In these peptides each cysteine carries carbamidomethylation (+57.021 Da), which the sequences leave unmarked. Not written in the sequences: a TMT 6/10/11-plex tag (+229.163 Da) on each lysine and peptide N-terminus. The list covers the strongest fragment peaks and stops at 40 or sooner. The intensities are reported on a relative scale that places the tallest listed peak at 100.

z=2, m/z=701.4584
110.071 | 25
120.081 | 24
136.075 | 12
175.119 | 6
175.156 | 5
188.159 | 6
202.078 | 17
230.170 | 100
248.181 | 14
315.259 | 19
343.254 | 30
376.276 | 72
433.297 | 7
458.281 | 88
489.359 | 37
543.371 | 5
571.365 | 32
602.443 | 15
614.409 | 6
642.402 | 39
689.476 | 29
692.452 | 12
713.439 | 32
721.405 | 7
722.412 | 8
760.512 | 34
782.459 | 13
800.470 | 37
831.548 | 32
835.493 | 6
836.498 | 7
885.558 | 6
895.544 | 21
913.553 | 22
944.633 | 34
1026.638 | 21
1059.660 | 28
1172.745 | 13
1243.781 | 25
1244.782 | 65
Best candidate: LDLAASIIK
Reliability: 0.99
Runners-up: none
Modified residues: only the fixed ones
Elemental formula: C59[13C]8H118N12[15N]2O17
Mass error: +1.0 ppm
Residues the ladder does not order: none
Assignments:
mz,ion
230.170,tag ion
458.281,b2+
376.276,y1+
642.402,b4+
489.359,y2+
800.470,b6+
944.633,y7+
760.512,y5+
713.439,b5+
831.548,y6+
571.365,b3+
343.254,b1+
689.476,y4+
1059.660,y8+
913.553,b7+
1026.638,b8+
895.544,b7-H2O+
315.259,a1+
602.443,y3+
782.459,b6-H2O+
692.452,p-H2O++
614.409,a4+
885.558,a7+
543.371,a3+

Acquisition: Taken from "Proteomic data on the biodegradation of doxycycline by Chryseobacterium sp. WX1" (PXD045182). Sampled organism(s): Chryseobacterium sp. P567. The sample: strain: WX1; material: cells; time: 24 h; medium: doxycycline degradation medium. Proteins were cut into peptides with trypsin. Mass spectrometer Orbitrap Exploris 480, fragmentation HCD.